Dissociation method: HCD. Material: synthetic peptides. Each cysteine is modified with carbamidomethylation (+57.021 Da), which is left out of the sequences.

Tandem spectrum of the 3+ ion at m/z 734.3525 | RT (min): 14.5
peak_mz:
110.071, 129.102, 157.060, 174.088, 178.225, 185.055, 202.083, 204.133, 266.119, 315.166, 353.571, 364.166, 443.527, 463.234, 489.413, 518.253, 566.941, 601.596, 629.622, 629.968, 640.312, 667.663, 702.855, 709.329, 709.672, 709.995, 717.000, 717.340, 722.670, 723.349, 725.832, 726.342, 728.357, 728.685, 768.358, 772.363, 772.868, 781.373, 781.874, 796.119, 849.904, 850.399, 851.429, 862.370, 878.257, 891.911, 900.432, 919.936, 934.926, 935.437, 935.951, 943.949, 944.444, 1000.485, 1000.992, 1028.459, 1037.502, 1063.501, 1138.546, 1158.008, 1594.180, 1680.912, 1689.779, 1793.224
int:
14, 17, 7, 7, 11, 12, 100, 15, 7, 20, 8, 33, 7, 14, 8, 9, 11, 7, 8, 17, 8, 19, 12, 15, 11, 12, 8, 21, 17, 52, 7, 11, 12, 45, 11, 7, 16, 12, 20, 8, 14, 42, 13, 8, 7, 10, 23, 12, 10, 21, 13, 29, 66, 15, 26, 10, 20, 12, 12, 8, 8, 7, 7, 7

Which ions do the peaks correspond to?
204.133 y2 +GK
364.166 y3 +C
463.234 y4 +V
723.349 y6 +PY
851.429 y7 +K
1037.502 y9 +GE
1138.546 y10 +T
717.340 y13^2 +GTH
781.373 y14^2 +Q
849.904 y15^2 +H
900.432 y16^2 +T
943.949 y17^2 +S
1000.485 y18^2 +L
202.083 b2 +SN
315.166 b3 +L
640.312 b6 +STH
768.358 b7 +Q
1063.501 b10 +GTH
129.102 y1-H2O
772.363 y14-H2O^2
772.868 y14-NH3^2
891.911 y16-NH3^2
934.926 y17-H2O^2
935.437 y17-NH3^2
185.055 b2-NH3
174.088 a2
728.357 parent-H2O^3
728.685 parent-NH3^3
110.071 H immonium
781.874 y14^2+i
1000.992 y18^2+i

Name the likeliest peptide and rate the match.
SNLSTHQGTHTGEKPYVCGK (prob. 0.99)

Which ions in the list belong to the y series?
y2, y3, y4, y6, y7, y9, y10, y13, y14, y15, y16, y17 and y18.

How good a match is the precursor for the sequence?
From the calculated m/z, 734.3516, an error of +1.2 ppm follows.

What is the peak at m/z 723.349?
That's y6 at m/z 723.349, in other words the last 6 residues (PYVCGK), charge 1+.